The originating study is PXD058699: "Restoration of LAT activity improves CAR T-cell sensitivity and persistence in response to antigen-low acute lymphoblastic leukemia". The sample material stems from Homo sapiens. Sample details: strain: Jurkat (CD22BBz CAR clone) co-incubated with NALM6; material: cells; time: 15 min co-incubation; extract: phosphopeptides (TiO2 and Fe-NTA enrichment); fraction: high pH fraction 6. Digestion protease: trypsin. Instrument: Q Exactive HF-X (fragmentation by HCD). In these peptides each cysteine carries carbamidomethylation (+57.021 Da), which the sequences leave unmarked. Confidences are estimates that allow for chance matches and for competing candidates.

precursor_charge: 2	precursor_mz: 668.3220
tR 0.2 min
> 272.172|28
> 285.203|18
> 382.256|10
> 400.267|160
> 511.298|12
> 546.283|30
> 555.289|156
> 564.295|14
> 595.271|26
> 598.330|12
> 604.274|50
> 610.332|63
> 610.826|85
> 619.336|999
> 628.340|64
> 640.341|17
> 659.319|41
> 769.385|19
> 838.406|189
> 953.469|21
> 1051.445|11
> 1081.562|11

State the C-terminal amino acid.
K, that is, lysine.

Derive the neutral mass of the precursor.
First m/z − 1.00728, then × 2: 1334.629 Da.

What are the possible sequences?
RKPEEES(ph)PRK
Estimated confidence: highly likely, 90%

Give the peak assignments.
b2 285.203
b3 382.256
y3 400.267
b4 511.298
b9-H3PO4 2+ 546.283
b9 2+ 595.271
y5-H3PO4 598.330
precursor-H3PO4 2+ 619.336
b5 640.341
precursor-H2O 2+ 659.319
b6 769.385
b7-H3PO4 838.406
y8-H3PO4 953.469
y8 1051.445
y9-H3PO4 1081.562

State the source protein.
Nuclear autoantigenic sperm protein (NASP, P49321), residues 720 to 729.